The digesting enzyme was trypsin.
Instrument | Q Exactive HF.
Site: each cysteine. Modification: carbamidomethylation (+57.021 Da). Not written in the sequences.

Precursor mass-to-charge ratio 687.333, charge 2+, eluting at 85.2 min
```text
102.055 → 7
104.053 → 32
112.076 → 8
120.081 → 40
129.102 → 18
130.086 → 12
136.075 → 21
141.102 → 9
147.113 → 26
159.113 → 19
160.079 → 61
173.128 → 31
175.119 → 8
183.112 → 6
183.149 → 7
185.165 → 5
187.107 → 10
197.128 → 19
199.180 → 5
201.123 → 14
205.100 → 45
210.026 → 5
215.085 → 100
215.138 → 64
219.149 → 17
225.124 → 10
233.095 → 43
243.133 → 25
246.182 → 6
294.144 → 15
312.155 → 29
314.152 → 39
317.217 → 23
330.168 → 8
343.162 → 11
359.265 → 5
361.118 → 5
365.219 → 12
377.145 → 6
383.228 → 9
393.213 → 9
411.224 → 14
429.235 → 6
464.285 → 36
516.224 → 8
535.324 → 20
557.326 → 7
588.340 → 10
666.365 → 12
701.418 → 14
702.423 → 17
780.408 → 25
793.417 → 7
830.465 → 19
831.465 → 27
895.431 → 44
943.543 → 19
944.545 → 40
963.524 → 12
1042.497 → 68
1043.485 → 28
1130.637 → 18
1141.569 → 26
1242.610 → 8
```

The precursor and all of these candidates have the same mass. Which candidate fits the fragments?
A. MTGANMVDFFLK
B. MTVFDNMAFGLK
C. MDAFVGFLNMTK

B: MTVFDNMAFGLK. Matched b and y ions: 4 for A, 11 for B and 2 for C.

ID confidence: confident
Explained peaks:
- 104.053: immonium M
- 120.081: immonium F
- 129.102: y1-H2O
- 130.086: y1-NH3
- 147.113: y1
- 173.128: int. TV-CO
- 183.112: int. TV-H2O
- 201.123: int. TV
- 205.100: a2
- 215.085: b2-H2O
- 233.095: b2
- 314.152: b3-H2O
- 317.217: y3
- 361.118: int. DNM
- 377.145: int. FDN
- 464.285: y4
- 535.324: y5
- 666.365: y6
- 780.408: y7
- 895.431: y8
- 1042.497: y9
- 1141.569: y10
- 1242.610: y11